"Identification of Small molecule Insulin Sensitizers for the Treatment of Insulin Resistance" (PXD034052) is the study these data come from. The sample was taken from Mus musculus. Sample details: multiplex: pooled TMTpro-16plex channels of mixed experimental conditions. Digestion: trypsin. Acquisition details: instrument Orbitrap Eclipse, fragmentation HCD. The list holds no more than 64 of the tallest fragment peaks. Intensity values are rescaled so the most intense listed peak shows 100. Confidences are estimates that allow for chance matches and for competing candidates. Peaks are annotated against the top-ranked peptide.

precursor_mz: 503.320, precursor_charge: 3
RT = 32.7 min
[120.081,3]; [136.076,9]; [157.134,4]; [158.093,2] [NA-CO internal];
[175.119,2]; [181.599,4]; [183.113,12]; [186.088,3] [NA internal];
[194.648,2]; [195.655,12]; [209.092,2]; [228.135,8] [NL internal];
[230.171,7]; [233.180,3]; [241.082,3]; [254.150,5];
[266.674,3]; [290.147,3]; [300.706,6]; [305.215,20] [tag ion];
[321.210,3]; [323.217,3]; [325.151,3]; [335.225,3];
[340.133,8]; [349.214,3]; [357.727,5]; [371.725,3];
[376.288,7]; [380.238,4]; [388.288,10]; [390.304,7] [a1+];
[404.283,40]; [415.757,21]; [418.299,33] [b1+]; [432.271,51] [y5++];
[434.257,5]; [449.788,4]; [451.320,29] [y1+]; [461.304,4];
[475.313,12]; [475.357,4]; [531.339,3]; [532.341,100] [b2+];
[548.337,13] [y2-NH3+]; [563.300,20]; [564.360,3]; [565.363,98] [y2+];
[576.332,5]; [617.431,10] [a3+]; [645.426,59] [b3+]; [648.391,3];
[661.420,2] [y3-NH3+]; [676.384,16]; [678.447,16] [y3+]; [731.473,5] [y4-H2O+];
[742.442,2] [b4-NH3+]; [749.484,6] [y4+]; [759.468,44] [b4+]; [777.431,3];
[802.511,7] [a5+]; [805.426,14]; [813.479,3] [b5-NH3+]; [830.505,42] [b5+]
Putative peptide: [TMTpro]-INLNAINK[TMTpro]
Confidence: high, 99%
Runners-up: none found
Modified residues: a TMTpro tag on the N-terminus and a TMTpro tag on K8; Calculated monoisotopic mass: 1506.9379 Da; Observed mass: 1506.938 Da; Termini: one end was not made by the enzyme; Stretches of unproven order: none